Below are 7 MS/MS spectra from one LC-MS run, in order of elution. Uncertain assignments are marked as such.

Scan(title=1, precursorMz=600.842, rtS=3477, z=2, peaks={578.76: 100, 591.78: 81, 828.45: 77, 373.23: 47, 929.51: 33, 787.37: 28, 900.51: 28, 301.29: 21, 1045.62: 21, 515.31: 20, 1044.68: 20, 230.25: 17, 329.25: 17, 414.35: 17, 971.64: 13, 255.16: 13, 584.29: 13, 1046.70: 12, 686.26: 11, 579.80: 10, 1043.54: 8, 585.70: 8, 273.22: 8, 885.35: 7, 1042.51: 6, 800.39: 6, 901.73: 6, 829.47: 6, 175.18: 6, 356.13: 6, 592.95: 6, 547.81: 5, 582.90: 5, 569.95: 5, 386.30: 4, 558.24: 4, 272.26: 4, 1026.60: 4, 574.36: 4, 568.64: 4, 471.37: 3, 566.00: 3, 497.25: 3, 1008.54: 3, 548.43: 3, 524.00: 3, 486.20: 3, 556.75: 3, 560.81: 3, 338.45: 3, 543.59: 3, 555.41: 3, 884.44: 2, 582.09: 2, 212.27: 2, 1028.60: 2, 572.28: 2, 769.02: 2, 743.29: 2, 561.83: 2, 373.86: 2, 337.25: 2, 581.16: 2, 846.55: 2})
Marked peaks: 175.18 y1; 255.16 y2-17; 272.26 y2; 273.22 a1; 301.29 b1; 356.13 y3-17; 373.23 y3; 386.30 a2; 414.35 b2; 497.25 b3-18; 515.31 b3; 574.36 a4; 584.29 b4-18; 591.78 precursor-18^2; 686.26 y6; 787.37 y7; 828.45 b6; 829.47 b6+i; 900.51 y8; 929.51 b7; 1008.54 b8-18; 1026.60 b8
Putative peptide: (tmt)-ALTSPETPR
Match probability: 85%
Modifications: a TMT 6/10/11-plex tag on the N-terminus; Chemical formula: C49[13C]4H90N13[15N]O17; Source protein: Uncharacterized protein (PAPYR_6547, A0ABQ8UF06); Residues: 421-429; Stretches of unproven order: S4-E6

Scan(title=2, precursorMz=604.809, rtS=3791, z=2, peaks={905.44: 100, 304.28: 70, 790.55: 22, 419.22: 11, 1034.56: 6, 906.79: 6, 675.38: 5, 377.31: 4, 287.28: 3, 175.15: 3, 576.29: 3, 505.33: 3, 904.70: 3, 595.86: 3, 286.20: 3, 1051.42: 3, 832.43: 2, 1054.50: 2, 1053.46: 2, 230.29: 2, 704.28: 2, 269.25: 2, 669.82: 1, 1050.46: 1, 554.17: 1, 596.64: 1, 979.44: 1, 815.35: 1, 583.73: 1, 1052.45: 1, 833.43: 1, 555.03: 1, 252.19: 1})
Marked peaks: 175.15 y1; 286.20 y2-18; 287.28 y2-17; 304.28 y2; 377.31 b1; 419.22 y3; 505.33 b2; 595.86 precursor-18^2; 790.55 b5; 832.43 y7; 833.43 y7+i; 905.44 b6; 1034.56 b7
Putative peptide: (tmt)-FQGDLDER
Match probability: 85%
Modifications: a TMT 6/10/11-plex tag on the N-terminus; Chemical formula: C49[13C]4H82N13[15N]O18; Source protein: Alkylbase DNA N-glycosylase (PAPYR_5152, A0ABQ8UIN2); Residues: 563-570; Stretches of unproven order: G3-L5

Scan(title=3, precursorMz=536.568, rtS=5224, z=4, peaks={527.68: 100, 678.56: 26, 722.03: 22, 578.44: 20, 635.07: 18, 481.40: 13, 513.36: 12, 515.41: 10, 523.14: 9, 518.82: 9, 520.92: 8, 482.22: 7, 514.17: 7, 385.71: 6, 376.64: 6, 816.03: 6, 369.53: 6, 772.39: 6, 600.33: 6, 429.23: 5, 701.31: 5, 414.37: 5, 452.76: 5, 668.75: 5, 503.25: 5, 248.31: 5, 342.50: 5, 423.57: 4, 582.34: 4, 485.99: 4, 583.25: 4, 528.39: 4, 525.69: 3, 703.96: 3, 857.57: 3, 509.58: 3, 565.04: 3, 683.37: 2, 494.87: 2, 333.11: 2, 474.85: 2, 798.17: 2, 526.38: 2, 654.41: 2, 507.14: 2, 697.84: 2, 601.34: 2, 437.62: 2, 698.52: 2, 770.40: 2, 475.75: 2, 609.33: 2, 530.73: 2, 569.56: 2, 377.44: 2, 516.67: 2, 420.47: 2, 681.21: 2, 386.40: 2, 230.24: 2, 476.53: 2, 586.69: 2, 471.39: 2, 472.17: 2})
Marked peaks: no ion series assigned
Putative peptide: unidentified

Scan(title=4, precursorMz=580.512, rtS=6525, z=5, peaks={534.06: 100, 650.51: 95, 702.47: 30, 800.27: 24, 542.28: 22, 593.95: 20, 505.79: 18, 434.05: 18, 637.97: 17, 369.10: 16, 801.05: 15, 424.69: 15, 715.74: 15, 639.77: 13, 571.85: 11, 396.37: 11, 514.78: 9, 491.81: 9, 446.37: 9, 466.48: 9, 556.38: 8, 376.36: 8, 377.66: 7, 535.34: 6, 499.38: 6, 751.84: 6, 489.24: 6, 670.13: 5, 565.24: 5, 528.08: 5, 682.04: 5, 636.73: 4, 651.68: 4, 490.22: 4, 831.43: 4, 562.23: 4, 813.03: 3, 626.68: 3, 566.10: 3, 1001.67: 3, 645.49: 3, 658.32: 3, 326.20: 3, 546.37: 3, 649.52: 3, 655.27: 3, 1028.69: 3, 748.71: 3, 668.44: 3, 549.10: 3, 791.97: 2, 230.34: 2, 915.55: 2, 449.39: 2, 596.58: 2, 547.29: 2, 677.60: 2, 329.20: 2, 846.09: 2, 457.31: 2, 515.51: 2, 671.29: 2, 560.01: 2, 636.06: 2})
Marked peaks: 376.36 y1; 446.37 b5^2; 466.48 b10^3; 489.24 y2; 491.81 y6^2; 534.06 y11^3; 571.85 y12^3; 593.95 b8^2; 637.97 y8^2; 639.77 b14^3; 650.51 b9^2; 702.47 y9^2 or y16-18^3; 715.74 b16^3; 800.27 y11^2; 813.03 b12^2
Putative peptide: (tmt)-RFGWDTHGLPVEYEIDQHLK(tmt)
Match probability: 98%
Modifications: a TMT 6/10/11-plex tag on the N-terminus and a TMT 6/10/11-plex tag on K20; Chemical formula: C128[13C]8H202N32[15N]2O36; Source protein: isoleucine--tRNA ligase (PAPYR_809, A0ABQ8UWE3); Residues: 82-101; Stretches of unproven order: R1-D5, T6-G8, V11-E12, Y13-E14, I15-D16, Q17-H18

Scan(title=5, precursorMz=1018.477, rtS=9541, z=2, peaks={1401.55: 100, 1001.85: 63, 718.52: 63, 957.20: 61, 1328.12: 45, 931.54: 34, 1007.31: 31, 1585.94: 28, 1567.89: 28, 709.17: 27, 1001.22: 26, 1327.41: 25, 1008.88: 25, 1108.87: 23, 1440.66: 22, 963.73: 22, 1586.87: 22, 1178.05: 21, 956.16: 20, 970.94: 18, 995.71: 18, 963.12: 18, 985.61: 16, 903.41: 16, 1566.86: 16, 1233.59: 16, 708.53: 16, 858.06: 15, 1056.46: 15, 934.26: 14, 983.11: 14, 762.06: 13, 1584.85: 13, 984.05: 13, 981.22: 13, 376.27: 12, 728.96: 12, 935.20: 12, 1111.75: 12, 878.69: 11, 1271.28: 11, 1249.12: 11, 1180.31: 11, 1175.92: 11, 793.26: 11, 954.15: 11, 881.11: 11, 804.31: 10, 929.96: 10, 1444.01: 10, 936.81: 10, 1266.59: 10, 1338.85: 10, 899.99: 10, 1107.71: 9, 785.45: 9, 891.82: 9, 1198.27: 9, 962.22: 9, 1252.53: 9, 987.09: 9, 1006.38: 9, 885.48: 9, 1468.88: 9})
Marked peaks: no ion series assigned
Putative peptide: unidentified

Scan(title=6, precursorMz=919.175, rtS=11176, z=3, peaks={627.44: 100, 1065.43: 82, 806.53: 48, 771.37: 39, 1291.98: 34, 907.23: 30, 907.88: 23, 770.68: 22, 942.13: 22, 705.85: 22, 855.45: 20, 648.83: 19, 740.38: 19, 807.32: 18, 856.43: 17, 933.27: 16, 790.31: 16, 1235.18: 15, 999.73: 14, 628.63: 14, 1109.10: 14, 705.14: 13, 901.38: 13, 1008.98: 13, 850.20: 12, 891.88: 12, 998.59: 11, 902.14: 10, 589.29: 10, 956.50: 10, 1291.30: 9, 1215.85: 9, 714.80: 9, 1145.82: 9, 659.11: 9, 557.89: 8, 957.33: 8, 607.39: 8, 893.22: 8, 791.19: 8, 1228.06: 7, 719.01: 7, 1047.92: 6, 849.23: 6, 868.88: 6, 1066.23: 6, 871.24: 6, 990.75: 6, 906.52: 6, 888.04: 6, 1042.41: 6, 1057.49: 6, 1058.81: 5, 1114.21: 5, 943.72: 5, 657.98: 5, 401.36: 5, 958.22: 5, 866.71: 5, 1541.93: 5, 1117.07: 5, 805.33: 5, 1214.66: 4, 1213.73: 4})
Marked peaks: no ion series assigned
Putative peptide: no reliable match

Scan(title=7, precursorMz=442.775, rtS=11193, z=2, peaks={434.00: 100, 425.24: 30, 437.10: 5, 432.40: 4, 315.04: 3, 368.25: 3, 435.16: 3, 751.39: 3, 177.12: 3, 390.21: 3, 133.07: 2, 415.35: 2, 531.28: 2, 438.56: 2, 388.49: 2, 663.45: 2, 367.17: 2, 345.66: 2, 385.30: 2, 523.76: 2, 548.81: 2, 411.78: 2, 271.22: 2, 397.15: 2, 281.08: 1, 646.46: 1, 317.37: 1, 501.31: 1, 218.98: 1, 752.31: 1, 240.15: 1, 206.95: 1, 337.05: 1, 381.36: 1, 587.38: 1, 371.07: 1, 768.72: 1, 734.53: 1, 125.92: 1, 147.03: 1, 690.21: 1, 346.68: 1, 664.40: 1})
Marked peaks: no ion series assigned
Putative peptide: none found

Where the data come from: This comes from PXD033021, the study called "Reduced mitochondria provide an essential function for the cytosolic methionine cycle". Sample from Paratrimastix pyriformis. The sample: material: cells; tmt channels: differential centrifugation subcellular fractions (LOPIT). Proteins were proteolysed with trypsin. For these measurements the instrument was Orbitrap Fusion and fragmentation was done by CID. Fragment m/z values are accurate only to about 0.5.